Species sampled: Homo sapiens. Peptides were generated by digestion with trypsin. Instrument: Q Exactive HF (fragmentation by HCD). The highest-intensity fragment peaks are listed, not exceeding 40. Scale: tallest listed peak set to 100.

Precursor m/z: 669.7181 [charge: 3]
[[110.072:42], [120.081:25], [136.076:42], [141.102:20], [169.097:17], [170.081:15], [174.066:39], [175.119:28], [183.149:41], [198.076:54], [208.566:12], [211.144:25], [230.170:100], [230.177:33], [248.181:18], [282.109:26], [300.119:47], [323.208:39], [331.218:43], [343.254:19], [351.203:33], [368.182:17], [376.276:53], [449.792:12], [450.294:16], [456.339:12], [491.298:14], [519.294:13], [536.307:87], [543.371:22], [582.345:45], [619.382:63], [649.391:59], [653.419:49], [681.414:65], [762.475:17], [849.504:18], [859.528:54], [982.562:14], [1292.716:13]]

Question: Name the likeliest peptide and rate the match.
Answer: [+229.1629]-TPPGVPAPSDPLLC[+57.0215]K[+229.1629] - high

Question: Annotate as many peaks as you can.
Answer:
| m/z | ion |
|---|---|
| 230.170 | whole tag |
| 282.109 | internal PSD-H2O |
| 300.119 | internal PSD |
| 331.218 | b1 |
| 351.203 | internal PPGV |
| 376.276 | y1 |
| 519.294 | internal PPGVPA |
| 536.307 | y2 |
| 582.345 | b4 |
| 649.391 | y3 |
| 653.419 | a5 |
| 681.414 | b5 |
| 762.475 | y4 |
| 849.504 | b7 |
| 859.528 | y5 |

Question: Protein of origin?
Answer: RNA-binding motif, single-stranded-interacting protein 2 (RBMS2, Q15434), residues 202 to 216.

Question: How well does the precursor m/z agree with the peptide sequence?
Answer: Since the calculated m/z is 669.7165, the error works out to +2.4 ppm.

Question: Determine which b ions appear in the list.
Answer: b1, b4, b5 and b7.

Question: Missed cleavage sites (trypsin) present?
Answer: The peptide contains none.